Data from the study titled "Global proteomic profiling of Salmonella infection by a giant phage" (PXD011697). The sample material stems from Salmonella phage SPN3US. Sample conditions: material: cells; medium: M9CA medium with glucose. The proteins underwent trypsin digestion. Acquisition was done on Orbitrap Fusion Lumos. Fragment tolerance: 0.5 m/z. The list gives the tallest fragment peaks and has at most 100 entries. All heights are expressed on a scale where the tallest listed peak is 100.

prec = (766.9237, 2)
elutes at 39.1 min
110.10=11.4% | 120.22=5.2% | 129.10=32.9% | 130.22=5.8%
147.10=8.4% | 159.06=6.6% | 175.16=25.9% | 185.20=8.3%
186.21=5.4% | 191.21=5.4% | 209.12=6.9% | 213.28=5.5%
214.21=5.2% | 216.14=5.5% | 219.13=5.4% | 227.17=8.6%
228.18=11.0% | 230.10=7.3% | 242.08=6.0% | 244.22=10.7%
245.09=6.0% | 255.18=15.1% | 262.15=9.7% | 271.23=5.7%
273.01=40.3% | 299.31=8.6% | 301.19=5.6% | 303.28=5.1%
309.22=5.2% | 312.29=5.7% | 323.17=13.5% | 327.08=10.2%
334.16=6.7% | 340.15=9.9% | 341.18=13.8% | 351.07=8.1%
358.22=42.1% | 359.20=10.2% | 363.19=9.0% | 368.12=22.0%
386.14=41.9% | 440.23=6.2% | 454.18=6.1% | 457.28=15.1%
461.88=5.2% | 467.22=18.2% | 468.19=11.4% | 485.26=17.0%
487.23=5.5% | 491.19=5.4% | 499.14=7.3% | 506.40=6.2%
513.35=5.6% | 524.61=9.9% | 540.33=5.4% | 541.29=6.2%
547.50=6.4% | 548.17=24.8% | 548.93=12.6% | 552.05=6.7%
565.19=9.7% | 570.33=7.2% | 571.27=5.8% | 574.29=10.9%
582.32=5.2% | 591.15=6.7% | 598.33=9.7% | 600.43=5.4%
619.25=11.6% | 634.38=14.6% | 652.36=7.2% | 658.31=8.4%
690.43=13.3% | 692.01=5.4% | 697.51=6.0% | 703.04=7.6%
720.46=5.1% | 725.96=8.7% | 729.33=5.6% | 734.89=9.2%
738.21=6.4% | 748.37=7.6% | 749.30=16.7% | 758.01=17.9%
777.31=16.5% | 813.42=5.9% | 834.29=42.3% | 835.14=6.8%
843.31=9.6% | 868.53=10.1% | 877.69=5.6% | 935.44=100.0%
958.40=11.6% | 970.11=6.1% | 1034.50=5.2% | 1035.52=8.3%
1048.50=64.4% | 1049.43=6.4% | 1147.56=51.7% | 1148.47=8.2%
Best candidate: SAGGIVLTGSAAGKSTR
Probability correct: 0.99
Modified residues: none
Molecular formula: C63H113N21O23
Calculated mass: 1531.8318 Da
Precursor mass error: +0.7 ppm
Intensity explained: 53%
Backbone bonds with an ion: 14 of 16
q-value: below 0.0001
Peak annotations:
* 159.06 = b2
* 175.16 = y1
* 216.14 = b3
* 273.01 = b4
* 358.22 = a5
* 363.19 = y3
* 368.12 = b5-18
* 386.14 = b5
* 457.28 = a6
* 467.22 = b6-18
* 485.26 = b6
* 491.19 = y4
* 548.17 = y5
* 570.33 = a7
* 574.29 = y12(2+)
* 598.33 = b7
* 619.25 = y6
* 690.43 = y7
* 758.01 = precursor-18(2+)
* 777.31 = y8
* 834.29 = y9
* 835.14 = y9 13C
* 843.31 = b10
* 935.44 = y10
* 1048.50 = y11
* 1049.43 = y11 13C
* 1147.56 = y12
* 1148.47 = y12 13C